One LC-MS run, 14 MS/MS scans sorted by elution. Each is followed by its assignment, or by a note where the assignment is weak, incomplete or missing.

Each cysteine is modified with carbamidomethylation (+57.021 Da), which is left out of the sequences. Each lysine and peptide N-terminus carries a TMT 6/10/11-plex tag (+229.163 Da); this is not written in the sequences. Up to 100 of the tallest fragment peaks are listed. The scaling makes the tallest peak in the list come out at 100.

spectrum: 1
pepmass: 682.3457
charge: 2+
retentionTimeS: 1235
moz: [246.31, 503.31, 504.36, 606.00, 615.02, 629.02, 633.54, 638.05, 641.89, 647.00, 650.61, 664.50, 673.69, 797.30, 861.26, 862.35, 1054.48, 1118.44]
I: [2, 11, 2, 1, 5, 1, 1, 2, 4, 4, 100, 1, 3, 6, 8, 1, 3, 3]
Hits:
1. NM(ox)AALDAADRA [favoured]
Peak labels: 246.31: y2, 503.31: y5, 861.26: b6, 1118.44: b9, 638.05: b10^2, 504.36: y5 M+1, 862.35: b6 M+1

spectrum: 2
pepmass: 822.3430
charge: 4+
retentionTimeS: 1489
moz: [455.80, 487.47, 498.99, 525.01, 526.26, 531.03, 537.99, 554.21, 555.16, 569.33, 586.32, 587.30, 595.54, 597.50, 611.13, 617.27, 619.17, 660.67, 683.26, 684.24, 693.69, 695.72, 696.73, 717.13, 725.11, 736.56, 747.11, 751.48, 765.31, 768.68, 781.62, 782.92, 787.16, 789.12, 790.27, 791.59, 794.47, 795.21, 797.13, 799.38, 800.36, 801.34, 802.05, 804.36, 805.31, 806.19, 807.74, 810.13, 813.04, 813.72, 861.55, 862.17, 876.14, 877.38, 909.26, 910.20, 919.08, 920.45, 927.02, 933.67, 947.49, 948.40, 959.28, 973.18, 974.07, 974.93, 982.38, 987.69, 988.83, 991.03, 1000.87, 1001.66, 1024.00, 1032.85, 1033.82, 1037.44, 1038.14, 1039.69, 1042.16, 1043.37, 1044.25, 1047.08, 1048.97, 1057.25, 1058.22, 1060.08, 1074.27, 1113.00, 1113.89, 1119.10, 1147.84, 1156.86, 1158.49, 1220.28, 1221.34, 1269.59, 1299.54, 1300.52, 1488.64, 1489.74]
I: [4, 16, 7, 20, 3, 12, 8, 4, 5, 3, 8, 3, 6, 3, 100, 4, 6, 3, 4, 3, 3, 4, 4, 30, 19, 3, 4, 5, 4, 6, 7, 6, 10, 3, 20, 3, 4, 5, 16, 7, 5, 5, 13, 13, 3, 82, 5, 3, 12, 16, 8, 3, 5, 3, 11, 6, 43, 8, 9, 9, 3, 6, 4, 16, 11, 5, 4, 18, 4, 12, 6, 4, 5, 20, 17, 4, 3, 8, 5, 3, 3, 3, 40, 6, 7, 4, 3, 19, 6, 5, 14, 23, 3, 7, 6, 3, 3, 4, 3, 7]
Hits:
1. WKCDGDPDCEDGSDESPEQCHM(ox)R via the M+2 peak [secure]
Modified residues: oxidation on M22
Elemental formula: C125[13C]8H200N36[15N]2O51S4
Theoretical neutral mass: 3283.3317 Da
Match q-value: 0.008
Residues the ladder does not order: W1-C3, G5-D6, P7-D8, E10-D11, G12-S13, D14-E15, P17-Q19, C20-R23
Peak labels: 619.17: y4, 973.18: y7, 487.47: y7^2, 531.03: y8^2, 725.11: y12^2, 927.02: y15^2, 1032.85: y17^2, 933.67: b3, 525.01: b4^2, 611.13: b6^2, 717.13: b8^2, 797.13: b9^2, 919.08: b11^2, 991.03: b13^2, 1113.00: b15^2, 1156.86: b16^2, 1147.84: b16-H2O^2 or b16-NH3^2, 974.07: y7 M+1

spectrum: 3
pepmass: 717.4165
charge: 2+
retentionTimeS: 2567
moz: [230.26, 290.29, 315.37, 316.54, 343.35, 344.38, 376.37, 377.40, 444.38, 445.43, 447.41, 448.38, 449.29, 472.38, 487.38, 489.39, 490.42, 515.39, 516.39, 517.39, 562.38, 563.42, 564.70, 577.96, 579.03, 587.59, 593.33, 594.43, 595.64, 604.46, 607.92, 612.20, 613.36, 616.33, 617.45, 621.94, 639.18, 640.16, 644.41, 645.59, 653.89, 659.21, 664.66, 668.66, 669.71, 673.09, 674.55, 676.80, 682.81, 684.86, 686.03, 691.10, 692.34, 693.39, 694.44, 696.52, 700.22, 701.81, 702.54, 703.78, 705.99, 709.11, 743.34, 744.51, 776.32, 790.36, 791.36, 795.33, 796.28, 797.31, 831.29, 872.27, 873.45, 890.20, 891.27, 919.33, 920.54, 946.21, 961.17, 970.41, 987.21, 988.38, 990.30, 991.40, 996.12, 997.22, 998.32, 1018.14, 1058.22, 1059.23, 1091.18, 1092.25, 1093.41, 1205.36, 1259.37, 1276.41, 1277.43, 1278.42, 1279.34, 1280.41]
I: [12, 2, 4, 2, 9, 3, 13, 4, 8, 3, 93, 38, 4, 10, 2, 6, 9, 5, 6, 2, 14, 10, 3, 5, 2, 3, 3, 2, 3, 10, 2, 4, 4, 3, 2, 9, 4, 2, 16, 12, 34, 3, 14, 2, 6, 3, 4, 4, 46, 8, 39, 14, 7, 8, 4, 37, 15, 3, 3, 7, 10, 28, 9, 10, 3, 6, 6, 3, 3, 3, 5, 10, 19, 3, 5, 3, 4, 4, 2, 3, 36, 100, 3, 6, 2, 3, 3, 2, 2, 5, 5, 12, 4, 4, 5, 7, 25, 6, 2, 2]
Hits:
1. LTAEVEN(deam)AK [secure]
Modified residues: deamidation on N7
Elemental formula: C57[13C]8H110N12[15N]2O21
Theoretical neutral mass: 1432.8179 Da
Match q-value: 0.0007
Residues the ladder does not order: none
Peak labels: 376.37: y1, 447.41: y2, 562.38: y3, 790.36: y5, 343.35: b1, 444.38: b2, 515.39: b3, 644.41: b4, 743.34: b5, 872.27: b6, 315.37: a1, 487.38: a3, 377.40: y1 M+1, 445.43: b2 M+1, 448.38: y2 M+1

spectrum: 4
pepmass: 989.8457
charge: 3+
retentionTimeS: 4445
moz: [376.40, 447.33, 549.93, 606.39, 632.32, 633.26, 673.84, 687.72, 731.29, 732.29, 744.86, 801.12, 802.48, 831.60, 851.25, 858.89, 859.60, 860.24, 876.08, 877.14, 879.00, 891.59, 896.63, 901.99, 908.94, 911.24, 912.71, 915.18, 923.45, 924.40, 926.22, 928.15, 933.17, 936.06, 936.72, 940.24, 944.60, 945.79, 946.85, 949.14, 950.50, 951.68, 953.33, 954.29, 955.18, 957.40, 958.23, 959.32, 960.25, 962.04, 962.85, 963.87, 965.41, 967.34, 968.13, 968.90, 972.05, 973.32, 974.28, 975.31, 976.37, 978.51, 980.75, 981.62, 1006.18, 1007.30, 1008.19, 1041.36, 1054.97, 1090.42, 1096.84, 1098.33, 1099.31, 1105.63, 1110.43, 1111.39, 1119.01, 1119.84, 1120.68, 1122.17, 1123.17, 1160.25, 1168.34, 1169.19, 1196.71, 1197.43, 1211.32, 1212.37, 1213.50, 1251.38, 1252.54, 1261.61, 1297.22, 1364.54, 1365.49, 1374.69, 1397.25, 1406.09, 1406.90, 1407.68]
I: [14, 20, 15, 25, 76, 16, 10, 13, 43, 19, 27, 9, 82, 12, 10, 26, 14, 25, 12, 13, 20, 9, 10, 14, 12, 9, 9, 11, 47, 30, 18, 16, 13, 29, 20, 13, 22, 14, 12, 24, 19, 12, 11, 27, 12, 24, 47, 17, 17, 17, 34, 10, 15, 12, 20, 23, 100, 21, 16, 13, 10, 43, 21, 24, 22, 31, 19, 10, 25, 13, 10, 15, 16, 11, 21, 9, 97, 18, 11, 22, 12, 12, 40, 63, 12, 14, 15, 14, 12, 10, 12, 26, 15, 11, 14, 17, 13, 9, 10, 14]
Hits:
1. TSRPENAIIYNNNEDFQ(deam)VGQAK [uncertain]
2. TSRPENAIIYNN(deam)NEDFQVGQAK [outside chance]
The peaks do not settle the modification site.
Peak labels, taking the likeliest candidate: 447.33: y2, 632.32: y4, 731.29: y5, 860.24: y6, 1007.30: y7, 1251.38: y9, 1365.49: y10, 879.00: y13^2, 1098.33: b8, 606.39: b9^2, 1374.69: b10, 687.72: b10^2, 744.86: b11^2, 858.89: b13^2, 923.45: b14^2, 980.75: b15^2, 1119.01: b17^2, 1168.34: b18^2, 967.34: b7-H2O, 972.05: b15-H2O^2, 1197.43: y19^2 or b19^2, 633.26: y4 M+1, 732.29: y5 M+1, 1008.19: y7 M+1

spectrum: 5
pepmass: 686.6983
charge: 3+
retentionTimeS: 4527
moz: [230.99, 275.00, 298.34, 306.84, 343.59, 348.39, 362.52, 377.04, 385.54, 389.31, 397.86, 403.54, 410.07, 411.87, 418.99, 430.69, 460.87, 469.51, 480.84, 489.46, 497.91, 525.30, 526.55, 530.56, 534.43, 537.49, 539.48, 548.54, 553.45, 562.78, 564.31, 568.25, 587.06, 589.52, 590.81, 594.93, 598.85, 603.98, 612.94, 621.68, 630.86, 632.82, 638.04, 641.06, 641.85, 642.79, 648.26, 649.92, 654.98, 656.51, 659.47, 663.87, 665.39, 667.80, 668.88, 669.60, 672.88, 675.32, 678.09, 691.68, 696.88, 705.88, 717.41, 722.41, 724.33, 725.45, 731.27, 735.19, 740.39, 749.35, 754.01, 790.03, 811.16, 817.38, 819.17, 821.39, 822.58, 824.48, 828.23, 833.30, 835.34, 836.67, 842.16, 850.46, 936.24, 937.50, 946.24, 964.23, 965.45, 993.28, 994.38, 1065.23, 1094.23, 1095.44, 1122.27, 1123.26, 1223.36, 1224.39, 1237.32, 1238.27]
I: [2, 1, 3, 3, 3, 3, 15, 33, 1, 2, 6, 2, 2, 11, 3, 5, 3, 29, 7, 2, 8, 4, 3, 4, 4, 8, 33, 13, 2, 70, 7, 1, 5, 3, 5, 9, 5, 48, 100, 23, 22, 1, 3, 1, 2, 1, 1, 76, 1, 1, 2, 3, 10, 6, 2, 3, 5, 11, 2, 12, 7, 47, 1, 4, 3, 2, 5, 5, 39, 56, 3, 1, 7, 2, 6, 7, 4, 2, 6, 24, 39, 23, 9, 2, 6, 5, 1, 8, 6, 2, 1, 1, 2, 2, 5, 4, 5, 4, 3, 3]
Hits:
1. LHNQVN(deam)GTEWSWK [favoured]
2. LHN(deam)QVNGTEWSWK [outside chance]
The peaks do not settle the modification site.
Peak labels, taking the likeliest candidate: 835.34: y4, 722.41: b4, 821.39: b5, 749.35: b11^2, 842.16: b12^2, 817.38: y4-H2O, 833.30: b12-NH3^2 or b12-H2O^2, 822.58: b5 M+1

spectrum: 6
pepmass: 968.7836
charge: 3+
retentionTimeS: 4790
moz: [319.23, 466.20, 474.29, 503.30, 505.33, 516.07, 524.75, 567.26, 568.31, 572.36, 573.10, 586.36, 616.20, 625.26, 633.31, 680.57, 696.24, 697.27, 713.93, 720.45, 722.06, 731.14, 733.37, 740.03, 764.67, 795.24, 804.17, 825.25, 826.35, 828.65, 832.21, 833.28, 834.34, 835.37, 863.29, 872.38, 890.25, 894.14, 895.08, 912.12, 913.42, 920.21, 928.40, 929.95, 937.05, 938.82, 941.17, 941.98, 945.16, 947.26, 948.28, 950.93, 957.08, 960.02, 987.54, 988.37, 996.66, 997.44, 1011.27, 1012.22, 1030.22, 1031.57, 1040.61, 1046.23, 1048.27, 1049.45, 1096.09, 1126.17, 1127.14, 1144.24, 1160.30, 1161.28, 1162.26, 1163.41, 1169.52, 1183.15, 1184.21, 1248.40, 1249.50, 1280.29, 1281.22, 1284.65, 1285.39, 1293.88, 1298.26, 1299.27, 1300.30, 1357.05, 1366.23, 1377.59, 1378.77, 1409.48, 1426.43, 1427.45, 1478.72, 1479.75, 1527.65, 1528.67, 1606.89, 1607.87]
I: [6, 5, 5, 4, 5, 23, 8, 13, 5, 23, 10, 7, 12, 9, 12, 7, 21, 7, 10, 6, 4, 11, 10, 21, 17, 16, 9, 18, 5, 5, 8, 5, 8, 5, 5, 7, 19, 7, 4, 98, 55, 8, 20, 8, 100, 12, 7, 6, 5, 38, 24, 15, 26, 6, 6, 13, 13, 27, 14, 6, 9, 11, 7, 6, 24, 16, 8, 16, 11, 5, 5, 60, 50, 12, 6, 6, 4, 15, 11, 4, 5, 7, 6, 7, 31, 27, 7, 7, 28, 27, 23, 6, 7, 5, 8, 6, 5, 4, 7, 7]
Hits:
1. FQGASNLTLSETQN(deam)GDVSEETM(ox)GSR [probable]
Modified residues: deamidation on N14 and oxidation on M22
Elemental formula: C115[13C]4H191N32[15N]O49S
Theoretical neutral mass: 2903.3294 Da
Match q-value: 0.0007
Residues the ladder does not order: F1-A4, S5-N6, L7-T8, T21-R25
Peak labels: 567.26: y5, 696.24: y6, 825.25: y7, 912.12: y8, 1011.27: y9, 1126.17: y10, 1183.15: y11, 1298.26: y12, 1426.43: y13, 713.93: y13^2, 764.67: y14^2, 828.65: y15^2, 872.38: y16^2, 633.31: b4, 834.34: b6, 1048.27: b8, 1161.28: b9, 1248.40: b10, 1377.59: b11, 1478.72: b12, 740.03: b12^2, 804.17: b13^2, 890.25: b15^2, 996.66: b17^2, 1169.52: b20^2, 894.14: y8-H2O, 1280.29: y12-H2O, 1030.22: b8-H2O, 947.26: b7 or b16^2, 568.31: y5 M+1, 697.27: y6 M+1, 826.35: y7 M+1, 835.37: b6 M+1, 1012.22: y9 M+1, 1049.45: b8 M+1, 1127.14: y10 M+1, 1162.26: b9 M+1, 1184.21: y11 M+1, 1249.50: b10 M+1, 1299.27: y12 M+1, 1378.77: b11 M+1, 1427.45: y13 M+1, 1479.75: b12 M+1

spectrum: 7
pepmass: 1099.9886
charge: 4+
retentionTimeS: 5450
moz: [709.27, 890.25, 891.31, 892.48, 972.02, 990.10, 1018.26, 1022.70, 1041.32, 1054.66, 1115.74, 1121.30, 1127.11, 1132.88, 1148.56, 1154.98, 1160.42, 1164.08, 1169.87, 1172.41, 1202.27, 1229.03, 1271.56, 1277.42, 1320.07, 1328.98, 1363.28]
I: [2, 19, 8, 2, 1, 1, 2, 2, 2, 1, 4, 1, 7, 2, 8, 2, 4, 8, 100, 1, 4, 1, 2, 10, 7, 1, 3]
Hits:
1. LM(ox)DILYASEEHEGHTEEPEAEEQAHEQQPPQQEEY via the M+1 peak [probable]
Modified residues: oxidation on M2
Elemental formula: C184[13C]4H276N47[15N]O72S
Theoretical neutral mass: 4394.9236 Da
Residues the ladder does not order: L1-E16, E19-Q27, P29-Y35
Peak labels: 890.25: y7, 1148.56: y19^2, 1115.74: b17^2, 1164.08: b18^2, 1127.11: b27^3, 1169.87: b28^3, 891.31: y7 M+1

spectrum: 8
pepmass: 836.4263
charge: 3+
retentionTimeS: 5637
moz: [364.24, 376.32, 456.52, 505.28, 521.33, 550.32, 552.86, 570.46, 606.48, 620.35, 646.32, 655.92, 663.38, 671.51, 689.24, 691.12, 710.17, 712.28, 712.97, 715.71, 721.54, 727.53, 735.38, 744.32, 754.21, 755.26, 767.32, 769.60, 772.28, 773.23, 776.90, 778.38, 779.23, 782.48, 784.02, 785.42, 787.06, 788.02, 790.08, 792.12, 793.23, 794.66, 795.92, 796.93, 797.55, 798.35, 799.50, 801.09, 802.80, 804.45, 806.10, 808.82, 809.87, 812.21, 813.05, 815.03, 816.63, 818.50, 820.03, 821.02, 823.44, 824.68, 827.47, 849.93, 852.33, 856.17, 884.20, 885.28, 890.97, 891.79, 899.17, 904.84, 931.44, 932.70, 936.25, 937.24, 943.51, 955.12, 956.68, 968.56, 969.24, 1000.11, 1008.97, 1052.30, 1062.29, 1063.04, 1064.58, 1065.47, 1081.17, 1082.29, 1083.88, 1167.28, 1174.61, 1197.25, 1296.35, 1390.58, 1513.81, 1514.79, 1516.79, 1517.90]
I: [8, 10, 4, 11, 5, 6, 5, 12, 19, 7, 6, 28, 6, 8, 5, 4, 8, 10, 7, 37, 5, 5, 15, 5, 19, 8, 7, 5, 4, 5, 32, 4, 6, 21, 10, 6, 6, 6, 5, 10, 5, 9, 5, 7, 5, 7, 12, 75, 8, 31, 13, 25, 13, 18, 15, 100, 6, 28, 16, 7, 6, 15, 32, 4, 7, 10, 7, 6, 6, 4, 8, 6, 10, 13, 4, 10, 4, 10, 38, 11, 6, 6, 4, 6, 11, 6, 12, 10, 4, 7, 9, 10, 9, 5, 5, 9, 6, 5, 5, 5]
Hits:
1. LLRN(deam)GQEVAVLEASSSEDM(ox)GR [probable]
Modified residues: deamidation on N4 and oxidation on M19
Elemental formula: C100[13C]4H176N29[15N]O39S
Theoretical neutral mass: 2506.2536 Da
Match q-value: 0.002
Residues the ladder does not order: L1-N4, G5-Q6, E7-A9, S16-G20
Peak labels: 710.17: y6, 884.20: y8, 798.35: y15^2, 727.53: b4, 364.24: b4^2, 606.48: b9^2, 655.92: b10^2, 712.28: b11^2, 776.90: b12^2, 856.17: b14^2, 1167.28: b20^2

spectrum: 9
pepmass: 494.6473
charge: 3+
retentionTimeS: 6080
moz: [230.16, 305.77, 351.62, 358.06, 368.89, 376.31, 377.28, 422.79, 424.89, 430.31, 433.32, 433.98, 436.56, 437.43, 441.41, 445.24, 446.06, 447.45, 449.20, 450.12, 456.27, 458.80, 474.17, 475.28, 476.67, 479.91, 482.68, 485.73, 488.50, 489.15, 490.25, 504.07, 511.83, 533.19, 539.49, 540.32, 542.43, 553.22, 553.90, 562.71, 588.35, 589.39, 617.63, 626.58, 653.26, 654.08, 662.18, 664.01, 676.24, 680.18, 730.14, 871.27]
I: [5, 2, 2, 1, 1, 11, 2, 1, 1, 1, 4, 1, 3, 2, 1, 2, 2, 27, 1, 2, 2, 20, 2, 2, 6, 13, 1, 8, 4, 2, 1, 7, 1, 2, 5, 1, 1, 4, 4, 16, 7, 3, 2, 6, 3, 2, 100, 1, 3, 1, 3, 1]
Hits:
1. FSVKEGK [outside chance]
2. QFFLELVK [outside chance]
3. ERHIQ(deam)LVK [outside chance]
The evidence is split between these peptides.
Peak labels, taking the likeliest candidate: 376.31: y1, 433.32: y2, 562.71: y3

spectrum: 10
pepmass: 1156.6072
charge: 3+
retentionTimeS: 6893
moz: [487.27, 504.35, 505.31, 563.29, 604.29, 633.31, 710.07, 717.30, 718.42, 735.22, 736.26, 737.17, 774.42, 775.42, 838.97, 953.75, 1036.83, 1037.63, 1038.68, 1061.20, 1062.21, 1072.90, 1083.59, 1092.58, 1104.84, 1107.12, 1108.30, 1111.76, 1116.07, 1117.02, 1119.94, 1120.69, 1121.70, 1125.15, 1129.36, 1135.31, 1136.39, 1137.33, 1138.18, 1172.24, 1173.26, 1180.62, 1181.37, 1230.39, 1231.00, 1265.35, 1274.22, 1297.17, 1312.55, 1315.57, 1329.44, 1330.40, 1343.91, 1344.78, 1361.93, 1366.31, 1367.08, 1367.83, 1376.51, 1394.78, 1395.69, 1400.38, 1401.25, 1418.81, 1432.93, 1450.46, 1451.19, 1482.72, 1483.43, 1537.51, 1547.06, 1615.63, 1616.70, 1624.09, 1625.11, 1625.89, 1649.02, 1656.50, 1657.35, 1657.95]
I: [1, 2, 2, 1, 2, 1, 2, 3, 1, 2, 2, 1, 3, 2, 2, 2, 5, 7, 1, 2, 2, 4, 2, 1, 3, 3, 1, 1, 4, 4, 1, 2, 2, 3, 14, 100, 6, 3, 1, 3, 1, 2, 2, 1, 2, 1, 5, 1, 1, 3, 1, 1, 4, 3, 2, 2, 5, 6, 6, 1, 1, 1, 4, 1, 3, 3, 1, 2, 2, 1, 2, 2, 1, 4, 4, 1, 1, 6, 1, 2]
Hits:
1. TSSVLGM(ox)SVESAPAVEEEKGEELEQK via the M+1 peak [uncertain]
Peak labels: 504.35: y2, 1072.90: y15^2, 1116.07: y16^2, 604.29: b4, 717.30: b5, 774.42: b6, 1107.12: y16-H2O^2, 718.42: b5 M+1, 775.42: b6 M+1

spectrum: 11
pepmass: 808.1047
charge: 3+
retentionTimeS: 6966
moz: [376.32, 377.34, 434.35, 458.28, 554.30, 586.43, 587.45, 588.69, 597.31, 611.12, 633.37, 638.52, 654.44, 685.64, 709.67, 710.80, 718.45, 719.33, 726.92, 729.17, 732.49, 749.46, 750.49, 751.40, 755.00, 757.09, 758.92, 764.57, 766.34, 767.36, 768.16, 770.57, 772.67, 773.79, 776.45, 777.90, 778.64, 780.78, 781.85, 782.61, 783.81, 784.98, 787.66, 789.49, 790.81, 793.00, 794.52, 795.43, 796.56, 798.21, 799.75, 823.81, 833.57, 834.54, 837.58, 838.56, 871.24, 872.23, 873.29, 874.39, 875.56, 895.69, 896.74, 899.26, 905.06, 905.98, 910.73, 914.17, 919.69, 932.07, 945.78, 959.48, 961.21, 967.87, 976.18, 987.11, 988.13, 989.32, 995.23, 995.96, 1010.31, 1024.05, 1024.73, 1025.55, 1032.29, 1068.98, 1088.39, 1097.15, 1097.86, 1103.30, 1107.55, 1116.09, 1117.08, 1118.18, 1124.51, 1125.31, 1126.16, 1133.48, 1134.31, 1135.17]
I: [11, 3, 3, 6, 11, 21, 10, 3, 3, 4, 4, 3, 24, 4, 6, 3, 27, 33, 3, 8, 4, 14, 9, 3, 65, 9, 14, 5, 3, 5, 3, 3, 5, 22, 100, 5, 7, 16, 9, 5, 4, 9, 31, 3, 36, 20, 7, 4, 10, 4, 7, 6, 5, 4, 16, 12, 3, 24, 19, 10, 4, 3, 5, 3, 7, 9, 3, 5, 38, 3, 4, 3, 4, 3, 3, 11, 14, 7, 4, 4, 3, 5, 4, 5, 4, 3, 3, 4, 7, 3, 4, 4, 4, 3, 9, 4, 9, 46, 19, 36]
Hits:
1. GFYCN(deam)DESIKYPLK [probable]
Modified residues: deamidation on N5
Elemental formula: C103[13C]12H175N20[15N]3O31S
Theoretical neutral mass: 2421.2859 Da
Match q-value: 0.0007
Residues the ladder does not order: G1-F2, C4-N5, E7-K10, P12-L13
Peak labels: 376.32: y1, 586.43: y3, 749.46: y4, 718.45: y8^2, 776.45: y9^2, 434.35: b2, 597.31: b3, 872.23: b5, 837.58: b10^2, 377.34: y1 M+1, 587.45: y3 M+1

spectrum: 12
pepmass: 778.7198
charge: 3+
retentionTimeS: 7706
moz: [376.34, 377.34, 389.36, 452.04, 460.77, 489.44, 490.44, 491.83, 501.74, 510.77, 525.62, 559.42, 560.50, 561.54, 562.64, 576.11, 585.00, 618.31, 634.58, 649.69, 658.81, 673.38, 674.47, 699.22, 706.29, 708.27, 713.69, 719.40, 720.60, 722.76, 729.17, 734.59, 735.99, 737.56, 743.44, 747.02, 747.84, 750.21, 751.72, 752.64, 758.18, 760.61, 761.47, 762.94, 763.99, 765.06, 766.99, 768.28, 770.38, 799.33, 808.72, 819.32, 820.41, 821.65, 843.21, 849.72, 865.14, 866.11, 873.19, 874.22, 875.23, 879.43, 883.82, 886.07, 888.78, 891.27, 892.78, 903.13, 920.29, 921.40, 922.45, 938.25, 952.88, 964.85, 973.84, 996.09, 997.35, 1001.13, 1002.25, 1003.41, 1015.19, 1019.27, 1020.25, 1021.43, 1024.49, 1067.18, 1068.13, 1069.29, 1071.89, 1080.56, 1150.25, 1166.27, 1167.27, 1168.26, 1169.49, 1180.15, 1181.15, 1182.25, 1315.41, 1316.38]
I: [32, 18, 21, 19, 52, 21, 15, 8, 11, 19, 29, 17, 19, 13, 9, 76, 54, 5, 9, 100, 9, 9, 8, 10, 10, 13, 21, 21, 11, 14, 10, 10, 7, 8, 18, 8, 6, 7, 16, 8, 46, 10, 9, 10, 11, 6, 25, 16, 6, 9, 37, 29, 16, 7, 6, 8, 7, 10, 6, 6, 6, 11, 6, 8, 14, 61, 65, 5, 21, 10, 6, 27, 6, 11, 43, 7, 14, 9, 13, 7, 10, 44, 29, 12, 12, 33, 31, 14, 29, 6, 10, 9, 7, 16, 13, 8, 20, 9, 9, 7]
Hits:
1. NSQM(ox)ITFTFQN(deam)GCVATLR [probable]
Modified residues: oxidation on M4 and deamidation on N11
Elemental formula: C97[13C]4H161N26[15N]O32S2
Theoretical neutral mass: 2333.1347 Da
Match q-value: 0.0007
Residues the ladder does not order: S2-M4, N11-G12, C13-A15, T16-L17
Peak labels: 719.40: y6, 891.27: y8, 1019.27: y9, 1166.27: y10, 634.58: y11^2, 758.18: y13^2, 996.09: y17^2, 706.29: b4, 819.32: b5, 920.29: b6, 460.77: b6^2, 1067.18: b7, 1315.41: b9, 808.72: b12^2, 973.84: b15^2, 1080.56: b17^2, 559.42: y5 or b3, 879.43: b13-H2O^2 or y15-H2O^2, 888.78: y15^2 or b13^2, 720.60: y6 M+1, 820.41: b5 M+1, 921.40: b6 M+1, 1020.25: y9 M+1, 1167.27: y10 M+1, 1316.38: b9 M+1

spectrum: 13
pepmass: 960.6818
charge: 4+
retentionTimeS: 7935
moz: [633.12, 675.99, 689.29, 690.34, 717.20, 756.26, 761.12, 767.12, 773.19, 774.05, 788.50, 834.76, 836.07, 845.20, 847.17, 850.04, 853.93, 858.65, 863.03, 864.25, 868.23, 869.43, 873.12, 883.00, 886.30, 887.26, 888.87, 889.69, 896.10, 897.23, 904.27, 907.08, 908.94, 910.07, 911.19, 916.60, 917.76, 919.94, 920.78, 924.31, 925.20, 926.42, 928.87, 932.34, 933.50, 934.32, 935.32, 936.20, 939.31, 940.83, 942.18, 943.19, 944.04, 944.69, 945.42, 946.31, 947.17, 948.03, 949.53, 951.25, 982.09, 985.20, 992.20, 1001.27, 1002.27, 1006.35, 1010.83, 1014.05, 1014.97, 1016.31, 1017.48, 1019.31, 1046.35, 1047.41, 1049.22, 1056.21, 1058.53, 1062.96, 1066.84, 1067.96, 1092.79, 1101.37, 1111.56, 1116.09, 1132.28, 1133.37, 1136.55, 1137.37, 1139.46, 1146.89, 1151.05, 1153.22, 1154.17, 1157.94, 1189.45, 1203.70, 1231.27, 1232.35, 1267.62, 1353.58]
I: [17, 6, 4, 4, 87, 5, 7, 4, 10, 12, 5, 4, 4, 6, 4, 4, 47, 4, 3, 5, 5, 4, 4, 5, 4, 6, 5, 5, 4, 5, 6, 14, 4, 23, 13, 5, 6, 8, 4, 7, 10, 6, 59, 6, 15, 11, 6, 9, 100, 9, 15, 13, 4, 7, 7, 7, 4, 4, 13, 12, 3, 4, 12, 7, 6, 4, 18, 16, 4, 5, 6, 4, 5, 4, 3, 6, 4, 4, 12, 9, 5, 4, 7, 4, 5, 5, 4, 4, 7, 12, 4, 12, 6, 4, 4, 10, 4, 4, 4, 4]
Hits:
1. NWCEEDM(ox)ENGGCEYLCLPAPQINDHSPK via the M+2 peak [uncertain]
2. NWCEEDM(ox)ENGGCEYLCLPAPQ(deam)INDHSPK via the M+1 peak [outside chance]
3. NWCEEDM(ox)ENGGCEYLCLPAPQIN(deam)DHSPK via the M+1 peak [outside chance]
The 1 Da shift has two readings: isotope or deamidation.
Peak labels, taking the likeliest candidate: 633.12: y9^2, 717.20: y11^2, 853.93: y13^2, 910.07: y14^2, 928.87: b13^2, 1010.83: b14^2, 1066.84: b15^2, 1146.89: b16^2, 1203.70: b17^2

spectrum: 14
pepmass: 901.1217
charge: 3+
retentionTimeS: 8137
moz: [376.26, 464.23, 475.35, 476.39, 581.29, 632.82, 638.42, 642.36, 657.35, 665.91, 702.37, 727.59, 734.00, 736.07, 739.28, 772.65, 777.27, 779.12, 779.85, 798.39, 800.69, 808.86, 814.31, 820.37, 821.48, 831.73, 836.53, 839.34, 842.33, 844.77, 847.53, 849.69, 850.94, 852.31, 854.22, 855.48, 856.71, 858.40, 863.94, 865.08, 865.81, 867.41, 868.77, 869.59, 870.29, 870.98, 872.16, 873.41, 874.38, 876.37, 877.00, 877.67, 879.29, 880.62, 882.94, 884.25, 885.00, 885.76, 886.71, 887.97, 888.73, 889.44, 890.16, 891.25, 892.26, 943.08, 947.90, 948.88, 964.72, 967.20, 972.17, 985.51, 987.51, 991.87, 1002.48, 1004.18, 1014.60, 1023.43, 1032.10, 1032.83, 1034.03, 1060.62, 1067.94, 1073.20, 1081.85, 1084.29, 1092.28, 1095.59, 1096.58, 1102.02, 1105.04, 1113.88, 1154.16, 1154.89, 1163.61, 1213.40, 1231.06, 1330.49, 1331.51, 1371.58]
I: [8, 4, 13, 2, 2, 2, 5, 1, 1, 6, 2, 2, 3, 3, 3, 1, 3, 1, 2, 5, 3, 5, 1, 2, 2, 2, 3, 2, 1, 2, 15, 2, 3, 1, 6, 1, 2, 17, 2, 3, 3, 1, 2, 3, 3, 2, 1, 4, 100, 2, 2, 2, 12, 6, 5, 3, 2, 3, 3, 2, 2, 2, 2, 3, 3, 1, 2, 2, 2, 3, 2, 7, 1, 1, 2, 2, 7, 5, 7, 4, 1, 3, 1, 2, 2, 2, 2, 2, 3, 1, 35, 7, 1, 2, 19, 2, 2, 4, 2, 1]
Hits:
1. YAPSENGPN(deam)GISAEVMDTYVK [uncertain]
2. YAPSEN(deam)GPNGISAEVMDTYVK [outside chance]
The peaks do not settle the modification site.
Peak labels, taking the likeliest candidate: 376.26: y1, 475.35: y2, 638.42: y3, 985.51: y6, 877.67: y14^2, 464.23: b2, 777.27: b5, 665.91: b11^2, 1163.61: b20^2, 836.53: y5-H2O, 873.41: b6-H2O, 874.38: b6-NH3, 1105.04: b19-H2O^2, 476.39: y2 M+1

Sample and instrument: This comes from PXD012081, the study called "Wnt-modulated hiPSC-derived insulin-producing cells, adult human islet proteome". Species: Homo sapiens. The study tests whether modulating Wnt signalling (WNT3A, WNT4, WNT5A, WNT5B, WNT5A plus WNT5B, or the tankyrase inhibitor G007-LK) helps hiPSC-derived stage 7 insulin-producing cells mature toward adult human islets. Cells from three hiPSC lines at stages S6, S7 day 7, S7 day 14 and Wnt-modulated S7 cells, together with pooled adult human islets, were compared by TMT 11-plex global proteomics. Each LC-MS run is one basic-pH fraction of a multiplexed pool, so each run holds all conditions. Digestion enzyme: trypsin. The spectra come from Orbitrap Fusion, and fragmentation was by CID. Fragment m/z values are accurate only to about 0.5.